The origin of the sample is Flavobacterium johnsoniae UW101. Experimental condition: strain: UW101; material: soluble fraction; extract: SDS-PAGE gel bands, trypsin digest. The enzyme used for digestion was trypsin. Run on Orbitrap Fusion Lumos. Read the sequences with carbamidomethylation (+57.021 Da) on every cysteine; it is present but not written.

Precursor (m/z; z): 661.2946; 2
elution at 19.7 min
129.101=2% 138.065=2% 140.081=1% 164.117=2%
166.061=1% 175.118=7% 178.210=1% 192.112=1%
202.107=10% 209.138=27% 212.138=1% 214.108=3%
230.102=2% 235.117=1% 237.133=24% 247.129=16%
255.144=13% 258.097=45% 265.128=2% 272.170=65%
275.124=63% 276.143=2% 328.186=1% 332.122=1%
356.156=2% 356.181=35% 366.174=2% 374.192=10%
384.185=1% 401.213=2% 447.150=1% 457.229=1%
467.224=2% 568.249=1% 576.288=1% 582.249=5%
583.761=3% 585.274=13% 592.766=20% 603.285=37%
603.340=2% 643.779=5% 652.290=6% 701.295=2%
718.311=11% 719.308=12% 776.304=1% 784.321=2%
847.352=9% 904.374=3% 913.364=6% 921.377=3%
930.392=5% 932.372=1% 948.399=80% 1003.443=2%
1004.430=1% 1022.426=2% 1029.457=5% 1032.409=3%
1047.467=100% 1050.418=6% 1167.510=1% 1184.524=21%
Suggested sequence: HHVTEDW(ox)EPR, probability 90%
Modifications: oxidation on W7 | Chemical formula: C57H80N18O19 | Precursor error: -7.6 ppm | Share of listed intensity explained: 84% | Bond coverage: 9 of 9 | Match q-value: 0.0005 | Source protein: Candidate bifunctional family GT51 beta-glycosyltransferase/PBP transpeptidase (Candidate murein polymerase) Glycosyltransferase family 51 (Fjoh_0889, A5FLJ8) | Location: 497-506 | Species: Flavobacterium johnsoniae
Interpreted peaks: y8+ = 1047.467 | y7+ = 948.399 | y2+ = 272.170 | b2+ = 275.124 | y4+ = 603.285 | b3-H2O+ = 356.181 | internal HV-CO = 209.138 | internal HV = 237.133 | y9+ = 1184.524 | y9++ = 592.766 | a2+ = 247.129 | y4-H2O+ = 585.274 | y2-NH3+ = 255.144 | b6+ = 719.308 | y5+ = 718.311 | b3+ = 374.192 | y6+ = 847.352 | y1+ = 175.118 | b8+ = 1050.418 | parent-H2O++ = 652.290 | y7-H2O+ = 930.392 | y8-H2O+ = 1029.457 | y9-H2O++ = 583.761 | b7+ = 921.377 | b8-H2O+ = 1032.409 | b6-H2O+ = 701.295 | a8+ = 1022.426 | y3+ = 401.213 | internal HVTE = 467.224 | internal EDW(ox) = 447.150 | b4-H2O+ = 457.229 | y9-NH3+ = 1167.510 | y3-NH3+ = 384.185 | internal W(ox)E = 332.122